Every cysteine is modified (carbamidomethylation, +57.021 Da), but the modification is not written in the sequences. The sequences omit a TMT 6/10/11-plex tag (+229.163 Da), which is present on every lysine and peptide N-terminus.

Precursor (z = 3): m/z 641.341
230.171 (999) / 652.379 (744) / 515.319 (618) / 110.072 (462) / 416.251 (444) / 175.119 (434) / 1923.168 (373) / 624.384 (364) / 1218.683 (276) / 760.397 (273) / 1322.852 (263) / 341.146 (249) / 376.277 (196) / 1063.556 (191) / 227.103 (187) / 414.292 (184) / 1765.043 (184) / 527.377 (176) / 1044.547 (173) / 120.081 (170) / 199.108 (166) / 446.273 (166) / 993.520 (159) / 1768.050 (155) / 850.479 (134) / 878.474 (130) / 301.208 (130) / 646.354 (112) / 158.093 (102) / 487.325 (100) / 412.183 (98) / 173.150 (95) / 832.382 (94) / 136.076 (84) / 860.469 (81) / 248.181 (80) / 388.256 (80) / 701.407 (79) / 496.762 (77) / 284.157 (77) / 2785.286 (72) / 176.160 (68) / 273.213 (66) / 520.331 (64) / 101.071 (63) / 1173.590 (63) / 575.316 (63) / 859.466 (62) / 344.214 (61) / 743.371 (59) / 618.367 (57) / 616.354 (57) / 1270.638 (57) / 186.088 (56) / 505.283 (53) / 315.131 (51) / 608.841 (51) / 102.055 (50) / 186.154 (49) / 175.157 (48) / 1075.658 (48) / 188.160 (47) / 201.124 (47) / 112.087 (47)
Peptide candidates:
  WVHPENAVNAEASLR, probability 99%
PTMs: only the fixed ones
Chemical formula: C82[13C]4H133N24[15N]O25
Source protein: Probable JmjC domain-containing histone demethylation protein 2C (JMJD1C, Q15652)
Location: 883-897
Neutral mass: 1921.001 Da
Residues whose order the peaks leave open: A12-L14
Annotated peaks:
230.171 (999) <intact tag> / 652.379 (744) <b3> / 515.319 (618) <b2> / 110.072 (462) <immonium H> / 416.251 (444) <b1> / 175.119 (434) <y1> / 1923.168 (373) <?> / 624.384 (364) <a3> / 1218.683 (276) <?> / 760.397 (273) <y7> / 1322.852 (263) <?> / 341.146 (249) <internal-PEN> / 376.277 (196) <?> / 1063.556 (191) <b7> / 227.103 (187) <internal-PE> / 414.292 (184) <?> / 1765.043 (184) <?> / 527.377 (176) <?> / 1044.547 (173) <y10> / 120.081 (170) <?> / 199.108 (166) <internal-PE-CO> / 446.273 (166) <y4> / 993.520 (159) <?> / 1768.050 (155) <?> / 850.479 (134) <a5> / 878.474 (130) <b5> / 301.208 (130) <?> / 646.354 (112) <y6> / 158.093 (102) <y1-NH3> / 487.325 (100) <a2> / 412.183 (98) <internal-PENA> / 173.150 (95) <?> / 832.382 (94) <?> / 136.076 (84) <?> / 860.469 (81) <b5-H2O> / 248.181 (80) <?> / 388.256 (80) <a1> / 701.407 (79) <?> / 496.762 (77) <b6 2+> / 284.157 (77) <?> / 2785.286 (72) <?> / 176.160 (68) <?> / 273.213 (66) <?> / 520.331 (64) <?> / 101.071 (63) <?> / 1173.590 (63) <y11> / 575.316 (63) <y5> / 859.466 (62) <y8> / 344.214 (61) <?> / 743.371 (59) <y7-NH3> / 618.367 (57) <?> / 616.354 (57) <?> / 1270.638 (57) <y12> / 186.088 (56) <internal-NA> / 505.283 (53) <?> / 315.131 (51) <internal-ENA> / 608.841 (51) <?> / 102.055 (50) <immonium E> / 186.154 (49) <?> / 175.157 (48) <?> / 1075.658 (48) <?> / 188.160 (47) <?> / 201.124 (47) <internal-SL> / 112.087 (47) <immonium R-NH3>

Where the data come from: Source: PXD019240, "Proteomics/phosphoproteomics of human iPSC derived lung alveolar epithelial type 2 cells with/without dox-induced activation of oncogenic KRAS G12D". The sample was taken from Homo sapiens. Sample details: strain: iPSC line with NKX2-1 GFP and SFTPC tdTomato reporters; material: iPSC-derived alveolar epithelial type 2 cells; genotype: doxycycline-inducible KRAS G12D in AAVS1; extract: whole proteome; tmt mix: doxycycline vs vehicle. The proteins had been digested by trypsin. Measured on Q Exactive HF-X. Processing: isotope clusters collapsed and converted to charge 1; other peaks left as measured.